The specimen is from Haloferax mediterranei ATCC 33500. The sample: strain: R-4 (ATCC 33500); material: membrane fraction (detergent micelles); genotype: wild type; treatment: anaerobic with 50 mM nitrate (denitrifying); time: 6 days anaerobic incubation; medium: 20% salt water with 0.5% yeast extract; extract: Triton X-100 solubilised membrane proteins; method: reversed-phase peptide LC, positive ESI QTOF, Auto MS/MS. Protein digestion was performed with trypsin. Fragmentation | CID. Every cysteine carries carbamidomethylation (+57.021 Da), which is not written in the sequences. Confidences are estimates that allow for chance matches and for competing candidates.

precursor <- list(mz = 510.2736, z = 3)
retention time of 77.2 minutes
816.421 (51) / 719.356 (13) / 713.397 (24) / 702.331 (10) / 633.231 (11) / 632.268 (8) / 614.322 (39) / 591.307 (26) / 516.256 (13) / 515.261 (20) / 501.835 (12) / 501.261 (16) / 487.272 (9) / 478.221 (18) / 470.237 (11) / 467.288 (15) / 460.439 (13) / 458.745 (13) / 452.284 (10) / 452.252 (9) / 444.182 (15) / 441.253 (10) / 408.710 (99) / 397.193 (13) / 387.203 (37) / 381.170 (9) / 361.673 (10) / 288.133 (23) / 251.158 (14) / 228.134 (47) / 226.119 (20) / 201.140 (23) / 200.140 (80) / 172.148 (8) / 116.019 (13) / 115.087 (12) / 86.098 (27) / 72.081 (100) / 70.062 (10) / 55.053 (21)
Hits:
1) NIMGVVVPQIESSR (confident)
Modified residues: none | Matched intensity: 67% | Observed mass: 1527.799 Da
Marked peaks:
- immonium V, 72.08
- y7++, 408.71
- a2, 200.14
- y7, 816.42
- b2, 228.13
- b6, 614.32
- int MGVV, 387.20
- immonium L/I, 86.10
- y5, 591.31
- b7, 713.40
- int PQ, 226.12
- b5, 515.26
- y4, 478.22
- y6, 719.36
- y6-NH3, 702.33
- immonium P, 70.06